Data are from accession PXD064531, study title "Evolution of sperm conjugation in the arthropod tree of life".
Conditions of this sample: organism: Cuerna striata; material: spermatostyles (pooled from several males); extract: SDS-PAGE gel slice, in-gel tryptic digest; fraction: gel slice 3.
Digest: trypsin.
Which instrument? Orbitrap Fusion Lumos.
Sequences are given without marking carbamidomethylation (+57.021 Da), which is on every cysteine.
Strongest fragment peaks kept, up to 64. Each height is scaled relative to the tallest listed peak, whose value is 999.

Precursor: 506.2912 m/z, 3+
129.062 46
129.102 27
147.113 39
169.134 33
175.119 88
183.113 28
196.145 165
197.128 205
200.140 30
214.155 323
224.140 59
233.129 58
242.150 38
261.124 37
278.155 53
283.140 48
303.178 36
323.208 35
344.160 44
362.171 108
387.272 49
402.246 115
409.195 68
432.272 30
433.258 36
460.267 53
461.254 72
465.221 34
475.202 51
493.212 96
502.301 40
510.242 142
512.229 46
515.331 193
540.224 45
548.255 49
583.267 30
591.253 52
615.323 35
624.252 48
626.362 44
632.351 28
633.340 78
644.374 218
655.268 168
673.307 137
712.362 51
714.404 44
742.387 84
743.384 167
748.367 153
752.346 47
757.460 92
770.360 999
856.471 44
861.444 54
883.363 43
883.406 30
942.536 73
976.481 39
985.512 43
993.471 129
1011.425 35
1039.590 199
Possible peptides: {"QVIHPGQIEIVQR": "98%"}
PTMs: none
Theoretical neutral mass: 1515.8522 Da
Mass error: -0.3 ppm
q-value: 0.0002
Protein match: Citramalyl-CoA lyase, mitochondrial (g.20160, A0A1B6FG75)
Position in protein: 263-275
Residues the ladder does not order: Q1-H4
Labelled peaks: 175.119 y_1 | 200.140 a_2 | 283.140 int PGQ | 303.178 y_2 | 323.208 b_3-H2O | 402.246 y_3 | 460.267 b_4-H2O | 461.254 b_4-NH3 | 515.331 y_4 | 615.323 b_6-NH3 | 626.362 y_5-H2O | 632.351 b_6 | 644.374 y_5 | 743.384 b_7-NH3 | 757.460 y_6 | 856.471 b_8-NH3 | 942.536 y_8 | 985.512 b_9-NH3 | 1039.590 y_9
Probably mixed in: QIPYTMMK/2 at m/z 506.25, with 147.113 y_1 | 242.150 b_2 | 278.155 y_2 | 409.195 y_3 | 510.242 y_4 | 673.307 y_5 | 770.360 y_6